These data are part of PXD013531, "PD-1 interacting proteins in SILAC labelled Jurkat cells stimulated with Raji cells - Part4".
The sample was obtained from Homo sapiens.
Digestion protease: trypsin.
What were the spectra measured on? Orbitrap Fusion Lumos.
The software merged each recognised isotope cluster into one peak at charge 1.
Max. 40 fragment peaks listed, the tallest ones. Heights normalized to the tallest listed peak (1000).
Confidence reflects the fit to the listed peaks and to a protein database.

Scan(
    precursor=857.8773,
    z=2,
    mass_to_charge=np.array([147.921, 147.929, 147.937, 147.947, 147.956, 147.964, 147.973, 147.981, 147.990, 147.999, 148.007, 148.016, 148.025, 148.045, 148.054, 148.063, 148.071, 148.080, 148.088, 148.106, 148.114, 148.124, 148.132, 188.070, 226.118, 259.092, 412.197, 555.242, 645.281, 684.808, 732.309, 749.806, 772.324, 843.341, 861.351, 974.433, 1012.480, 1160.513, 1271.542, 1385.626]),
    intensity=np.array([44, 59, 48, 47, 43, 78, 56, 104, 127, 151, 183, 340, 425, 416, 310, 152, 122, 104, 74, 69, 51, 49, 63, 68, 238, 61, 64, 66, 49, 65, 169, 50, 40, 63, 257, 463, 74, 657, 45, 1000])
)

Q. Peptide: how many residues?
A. It contains 14 residues.

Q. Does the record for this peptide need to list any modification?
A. Yes. Modification(s): carbamidomethylation on C12 and a heavy SILAC label on K14.

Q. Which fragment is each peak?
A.
internal PQ 226.118
b2 259.092
internal PQW 412.197
b5 555.242
y5 645.281
y11-NH3++ 684.808
y6 732.309
y7-H2O 843.341
y7 861.351
y8 974.433
y9 1160.513
y10-NH3 1271.542
y11 1385.626

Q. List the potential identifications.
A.
1. EEAPQWLESDSC[Carbamidomethyl]QK[Label:13C(6)15N(2)]: firm, 99%

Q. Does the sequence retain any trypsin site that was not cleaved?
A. No site was missed.

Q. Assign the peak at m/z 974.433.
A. Ion: y8. m/z: 974.433. Corresponds to the last 8 residues (LESDSCQK), charge 1+.

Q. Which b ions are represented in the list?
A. b2 and b5.

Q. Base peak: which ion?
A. Assignment for m/z 1385.626: y11, i.e. the last 11 residues (PQWLESDSCQK), charge 1+.